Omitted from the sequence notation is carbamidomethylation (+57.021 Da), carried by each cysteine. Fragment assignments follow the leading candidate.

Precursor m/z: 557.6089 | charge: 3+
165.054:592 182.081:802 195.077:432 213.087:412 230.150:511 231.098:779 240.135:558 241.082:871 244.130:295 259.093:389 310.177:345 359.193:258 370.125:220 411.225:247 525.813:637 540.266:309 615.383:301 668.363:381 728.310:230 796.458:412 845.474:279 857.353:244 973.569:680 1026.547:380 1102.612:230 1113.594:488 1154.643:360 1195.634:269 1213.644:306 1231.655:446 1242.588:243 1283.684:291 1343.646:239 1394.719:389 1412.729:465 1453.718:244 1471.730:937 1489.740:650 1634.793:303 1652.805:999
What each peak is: 182.081 is y1+, 310.177 is y2+, 411.225 is y3+, 540.266 is y4+, 668.363 is y5+, 796.458 is y6+, 1026.547 is y8+, 1154.643 is y9+, 1283.684 is y10+, 1412.729 is y11+, 259.093 is b2+, 1489.740 is b12+, 1394.719 is y11-H2O+, 241.082 is b2-H2O+, 370.125 is b3-H2O+, 728.310 is b6-H2O+, 857.353 is b7-H2O+, 1242.588 is b10-H2O+, 1343.646 is b11-H2O+, 1471.730 is b12-H2O+, 231.098 is a2+, 230.150 is internal KT, 359.193 is internal EKT
Plausible peptides:
  EEEEKTEKKETKY | 0.99
Explained intensity: 57%; Cleavages seen: 10 of 12; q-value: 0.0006; Precursor neutral mass: 1669.805 Da; Order not shown by the fragments: T6-E7

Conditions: Sample from Caenorhabditis elegans. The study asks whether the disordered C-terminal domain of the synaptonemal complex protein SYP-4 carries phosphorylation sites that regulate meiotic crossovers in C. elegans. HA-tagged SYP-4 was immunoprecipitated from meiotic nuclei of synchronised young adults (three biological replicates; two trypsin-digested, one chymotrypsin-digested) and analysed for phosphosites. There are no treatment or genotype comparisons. The sample: strain: syp-4::ha(ie29); gfp::cosa-1(meIs8); genotype: HA-tagged SYP-4, GFP-tagged COSA-1; material: meiotic nuclei from germline; time: young adult (48 hours after L1); medium: peptone-enriched nematode growth medium with E. coli OP50; treatment: bait: anti-HA antibody (SYP-4::HA); extract: anti-HA immunoprecipitation, in-gel digestion. Proteolytic enzyme: chymotrypsin.